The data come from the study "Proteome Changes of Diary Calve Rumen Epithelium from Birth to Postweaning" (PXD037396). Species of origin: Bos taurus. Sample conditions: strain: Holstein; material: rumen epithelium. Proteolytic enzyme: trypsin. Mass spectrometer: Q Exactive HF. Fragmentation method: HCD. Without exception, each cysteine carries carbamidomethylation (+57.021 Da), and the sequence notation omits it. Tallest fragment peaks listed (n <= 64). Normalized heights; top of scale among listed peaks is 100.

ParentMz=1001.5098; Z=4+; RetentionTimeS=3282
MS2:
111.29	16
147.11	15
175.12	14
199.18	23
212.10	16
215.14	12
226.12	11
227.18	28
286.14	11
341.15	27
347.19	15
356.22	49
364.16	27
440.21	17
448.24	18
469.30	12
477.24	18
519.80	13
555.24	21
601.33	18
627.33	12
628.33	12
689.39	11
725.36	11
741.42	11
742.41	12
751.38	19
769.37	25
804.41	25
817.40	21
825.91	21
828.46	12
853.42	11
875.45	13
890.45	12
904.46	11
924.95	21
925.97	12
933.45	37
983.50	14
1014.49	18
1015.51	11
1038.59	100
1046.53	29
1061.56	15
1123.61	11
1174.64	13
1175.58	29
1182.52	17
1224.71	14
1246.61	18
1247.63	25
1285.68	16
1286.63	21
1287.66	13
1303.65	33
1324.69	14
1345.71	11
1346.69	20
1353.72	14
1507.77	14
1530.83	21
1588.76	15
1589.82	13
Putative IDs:
- ILEIPYKGEELSMM(+15.99)VLLPNEVDGLQELEDQLTAEK, 55%
- ILEIPYKGEELSM(+15.99)MVLLPNEVDGLQELEDQLTAEK, 45%
Too few site-determining ions to place the modification firmly.
Observed mass: 4002.010 Da
Peak labels, taking the likeliest candidate: 147.11 -> y1; 347.19 -> y3; 448.24 -> y4; 689.39 -> y6; 804.41 -> y7; 933.45 -> y8; 1046.53 -> y9; 1175.58 -> y10; 1303.65 -> y11; 1588.76 -> y14; 1014.49 -> y18++; 227.18 -> b2; 356.22 -> b3; 469.30 -> b4; 1285.68 -> b11; 825.91 -> b14++; 875.45 -> b15++; 1286.63 -> y11-NH3; 817.40 -> b14-NH3++; 199.18 -> a2; 286.14 -> int DGL; 341.15 -> int PNE; 440.21 -> int PNEV